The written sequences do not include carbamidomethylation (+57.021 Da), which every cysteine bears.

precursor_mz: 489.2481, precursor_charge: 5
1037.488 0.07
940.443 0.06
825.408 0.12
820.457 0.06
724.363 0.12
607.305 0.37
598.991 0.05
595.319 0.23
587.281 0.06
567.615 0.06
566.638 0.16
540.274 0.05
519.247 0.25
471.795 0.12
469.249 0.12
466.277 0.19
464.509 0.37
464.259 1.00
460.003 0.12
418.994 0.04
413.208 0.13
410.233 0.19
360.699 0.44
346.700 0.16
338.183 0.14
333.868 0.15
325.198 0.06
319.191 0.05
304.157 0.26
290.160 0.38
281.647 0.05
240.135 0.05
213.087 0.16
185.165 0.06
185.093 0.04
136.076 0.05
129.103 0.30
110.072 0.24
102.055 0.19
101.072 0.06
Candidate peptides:
  ARNQHLVSQQKDPDTEEYRK - 90%
Calculated monoisotopic mass: 2441.2047 Da
Matched intensity: 53%
Bond coverage: 9 of 19
Organism: Homo sapiens
Observed mass: 2441.204 Da
Peaks accounted for: 101.072 -> Q immonium; 102.055 -> E immonium; 110.072 -> H immonium; 129.103 -> y1-H2O; 136.076 -> Y immonium; 185.093 -> DP-CO internal; 213.087 -> DP internal; 304.157 -> b5++; 360.699 -> b6++; 410.233 -> b7++; 413.208 -> y6++; 466.277 -> y3; 469.249 -> b12+++; 519.247 -> y8++; 595.319 -> y4; 607.305 -> b5; 724.363 -> y5; 825.408 -> y6; 940.443 -> y7; 1037.488 -> y8

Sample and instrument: The sample comes from Homo sapiens. Sample details: material: peripheral blood mononuclear cells; treatment: untreated control; extract: nuclear proteins; method: Q Exactive LC-MS/MS. Proteolysis: trypsin. Fragmentation was done with HCD.